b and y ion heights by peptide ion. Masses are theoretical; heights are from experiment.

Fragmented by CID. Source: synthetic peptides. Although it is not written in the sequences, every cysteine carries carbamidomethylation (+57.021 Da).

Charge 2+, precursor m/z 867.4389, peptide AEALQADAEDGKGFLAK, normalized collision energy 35
272.124 17 "b3+"
331.234 7 "y3+"
385.208 12 "b4+"
478.302 7 "y4+"
482.759 3 "y9++"
513.267 11 "b5+"
518.277 2 "y10++"
535.324 29 "y5+"
575.791 2 "y11++"
584.304 12 "b6+"
611.309 3 "y12++"
628.791 2 "b13++"
663.419 6 "y6+"
675.338 22 "y13++"
699.331 23 "b7+"
702.326 7 "b14++"
720.440 70 "y7+"
731.880 42 "y14++"
758.868 9 "b15++"
767.399 98 "y15++"
770.368 12 "b8+"
794.386 5 "b16++"
831.920 7 "y16++"
835.467 51 "y8+"
899.411 9 "b9+"
964.510 34 "y9+"
1014.437 27 "b10+"
1035.547 80 "y10+"
1071.459 3 "b11+"
1150.574 79 "y11+"
1199.554 9 "b12+"
1221.611 100 "y12+"
1256.575 6 "b13+"
1349.670 32 "y13+"
1403.644 11 "b14+"
1462.754 3 "y14+"
1516.728 17 "b15+"
1533.791 2 "y15+"
1587.765 12 "b16+"

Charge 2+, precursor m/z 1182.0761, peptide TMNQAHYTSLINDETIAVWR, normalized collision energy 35
361.198 8 "y2+"
460.267 8 "y3+"
475.197 2 "b4+"
531.304 26 "y4+"
546.234 6 "b5+"
630.806 2 "b11++"
644.388 8 "y5+"
665.362 12 "y11++"
683.293 26 "b6+"
687.827 2 "b12++"
745.436 17 "y6+"
759.402 2 "y13++"
846.356 48 "b7+"
874.478 57 "y7+"
909.463 23 "y15++"
944.981 4 "y16++"
947.404 32 "b8+"
952.446 2 "b17++"
989.505 21 "y8+"
1001.981 2 "b18++"
1009.010 28 "y17++"
1034.436 9 "b9+"
1066.032 31 "y18++"
1095.020 5 "b19++"
1103.548 75 "y9+"
1131.552 8 "y19++"
1147.520 21 "b10+"
1216.632 56 "y10+"
1260.604 36 "b11+"
1329.716 29 "y11+"
1374.647 8 "b12+"
1416.748 57 "y12+"
1489.674 26 "b13+"
1517.796 100 "y13+"
1618.717 10 "b14+"
1680.859 57 "y14+"
1719.764 5 "b15+"
1817.918 29 "y15+"
1832.848 10 "b16+"
1888.955 6 "y16+"
1903.885 8 "b17+"

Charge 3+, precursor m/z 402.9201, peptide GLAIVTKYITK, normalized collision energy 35
171.113 7 "b2+"
242.150 1 "b3+"
426.763 4 "y7++"
483.305 6 "y8++"
518.824 100 "y9++"
524.308 2 "y4+"

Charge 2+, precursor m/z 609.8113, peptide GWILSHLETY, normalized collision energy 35
182.081 9 "y1+"
244.108 15 "b2+"
283.129 58 "y2+"
357.192 12 "b3+"
412.171 2 "y3+"
468.751 2 "b8++"
470.276 4 "b4+"
488.261 4 "y8++"
519.274 26 "b9++"
525.255 2 "y4+"
557.308 2 "b5+"
581.301 7 "y9++"
662.314 3 "y5+"
694.367 3 "b6+"
749.346 13 "y6+"
807.451 8 "b7+"
862.430 18 "y7+"
936.494 100 "b8+"
975.515 11 "y8+"
1037.542 35 "b9+"

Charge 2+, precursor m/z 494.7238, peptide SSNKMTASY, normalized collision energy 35
175.071 8 "b2+"
182.081 62 "y1+"
209.108 11 "b4++"
269.113 65 "y2+"
289.114 1 "b3+"
340.150 20 "y3+"
350.670 3 "y6++"
360.671 3 "b7++"
404.187 20 "b8++"
407.692 4 "y7++"
417.209 14 "b4+"
441.198 15 "y4+"
451.208 5 "y8++"
548.250 14 "b5+"
572.238 18 "y5+"
649.297 39 "b6+"
700.333 11 "y6+"
720.334 84 "b7+"
807.367 100 "b8+"
814.376 35 "y7+"

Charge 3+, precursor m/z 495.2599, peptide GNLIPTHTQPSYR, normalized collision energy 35
172.072 3 "b2+"
285.156 10 "b3+"
398.240 11 "b4+"
481.756 2 "b9++"
522.267 4 "y4+"
543.770 100 "y9++"
600.312 53 "y10++"
656.854 12 "y11++"

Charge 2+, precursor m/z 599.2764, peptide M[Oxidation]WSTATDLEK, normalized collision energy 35
276.155 3 "y2+"
334.122 37 "b2+"
389.239 8 "y3+"
421.154 12 "b3+"
504.266 14 "y4+"
522.202 4 "b4+"
525.759 2 "y9++"
593.239 2 "b5+"
605.314 10 "y5+"
676.351 22 "y6+"
694.286 1 "b6+"
777.399 46 "y7+"
809.313 4 "b7+"
864.431 100 "y8+"
922.398 2 "b8+"
1050.510 5 "y9+"
1051.440 6 "b9+"

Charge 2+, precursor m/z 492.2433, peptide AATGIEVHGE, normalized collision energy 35
244.129 5 "b3+"
301.151 3 "b4+"
342.141 11 "y3+"
414.235 19 "b5+"
418.717 5 "b9++"
421.206 100 "y8++"
441.209 16 "y4+"
456.725 5 "y9++"
543.277 8 "b6+"
570.252 43 "y5+"
642.346 5 "b7+"
683.336 16 "y6+"
740.357 24 "y7+"
779.405 3 "b8+"
841.405 22 "y8+"

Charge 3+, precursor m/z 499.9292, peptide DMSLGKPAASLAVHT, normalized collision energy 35
247.075 22 "b2+"
257.124 2 "y2+"
270.661 2 "y5++"
314.177 4 "y6++"
334.107 9 "b3+"
349.695 1 "y7++"
356.193 13 "y3+"
400.702 3 "b8++"
427.230 29 "y4+"
433.740 5 "y9++"
436.221 3 "b9++"
447.191 9 "b4+"
479.737 9 "b10++"
526.298 77 "y11++"
536.279 9 "b11++"
540.314 8 "y5+"
571.797 15 "b12++"
582.840 33 "y12++"
621.332 3 "b13++"
626.356 100 "y13++"
627.346 92 "y6+"
632.307 3 "b6+"
689.861 15 "b14++"
691.877 2 "y14++"
698.383 1 "y7+"
866.473 1 "y9+"
871.434 3 "b9+"
958.466 3 "b10+"

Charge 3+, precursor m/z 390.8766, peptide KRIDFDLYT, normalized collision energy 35
120.066 3 "y1+"
257.161 3 "b4++"
444.751 7 "b7++"
513.314 2 "b4+"
526.282 100 "b8++"

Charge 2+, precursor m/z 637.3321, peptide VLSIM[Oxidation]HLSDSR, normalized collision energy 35
213.160 3 "b2+"
262.151 86 "y2+"
300.192 5 "b3+"
357.680 2 "y6++"
377.178 5 "y3+"
431.198 9 "y7++"
449.247 6 "b8++"
464.210 23 "y4+"
487.740 12 "y8++"
531.256 65 "y9++"
560.311 3 "b5+"
577.294 17 "y5+"
587.798 15 "y10++"
697.370 9 "b6+"
714.353 41 "y6+"
810.454 17 "b7+"
861.388 33 "y7+"
897.486 3 "b8+"
974.472 6 "y8+"
1012.513 100 "b9+"
1061.504 26 "y9+"
1099.545 6 "b10+"